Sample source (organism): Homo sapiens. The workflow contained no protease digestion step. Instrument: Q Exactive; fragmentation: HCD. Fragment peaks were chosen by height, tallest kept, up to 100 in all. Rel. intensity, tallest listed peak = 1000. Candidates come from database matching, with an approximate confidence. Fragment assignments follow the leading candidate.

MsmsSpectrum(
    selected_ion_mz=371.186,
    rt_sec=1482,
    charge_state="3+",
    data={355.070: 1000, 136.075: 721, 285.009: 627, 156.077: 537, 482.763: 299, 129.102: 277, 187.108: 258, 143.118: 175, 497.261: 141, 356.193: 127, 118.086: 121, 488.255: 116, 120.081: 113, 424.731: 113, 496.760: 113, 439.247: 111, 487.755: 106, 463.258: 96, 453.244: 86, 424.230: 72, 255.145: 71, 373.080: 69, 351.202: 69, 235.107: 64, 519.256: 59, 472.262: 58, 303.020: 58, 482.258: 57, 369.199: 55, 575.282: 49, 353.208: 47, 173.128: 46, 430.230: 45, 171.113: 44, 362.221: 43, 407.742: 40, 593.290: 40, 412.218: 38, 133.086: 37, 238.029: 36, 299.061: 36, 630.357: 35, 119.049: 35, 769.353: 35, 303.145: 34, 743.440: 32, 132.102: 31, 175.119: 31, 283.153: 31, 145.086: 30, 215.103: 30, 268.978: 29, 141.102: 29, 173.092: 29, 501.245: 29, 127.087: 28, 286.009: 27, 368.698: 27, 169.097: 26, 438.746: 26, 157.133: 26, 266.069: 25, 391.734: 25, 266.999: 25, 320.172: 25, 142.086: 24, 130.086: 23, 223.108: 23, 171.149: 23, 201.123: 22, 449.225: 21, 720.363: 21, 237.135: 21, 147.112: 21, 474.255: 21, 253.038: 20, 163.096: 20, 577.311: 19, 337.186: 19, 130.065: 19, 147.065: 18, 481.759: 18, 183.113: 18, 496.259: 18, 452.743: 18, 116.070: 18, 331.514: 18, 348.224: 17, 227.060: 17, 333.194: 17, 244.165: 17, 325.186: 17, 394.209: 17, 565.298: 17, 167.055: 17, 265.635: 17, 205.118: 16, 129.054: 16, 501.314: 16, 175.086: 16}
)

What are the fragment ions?
156.077 [y1 +H]; 255.145 [y2 +V]; 356.193 [y3 +T]; 519.256 [y4 +Y]; 769.353 [y6 +SY]; 449.225 [y7++ +K]; 215.103 [b2 +DV]; 430.230 [b4 +KS]; 593.290 [b5 +Y]; 237.135 [y2-H2O]; 501.245 [y4-H2O]; 325.186 [b3-H2O]; 163.096 [b3-H2O++]; 412.218 [b4-H2O]; 575.282 [b5-H2O]; 187.108 [a2]; 565.298 [a5]; 136.075 [imm. Y]

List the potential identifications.
DVKSYYTVH
ID confidence: very strong
Next best: none in contention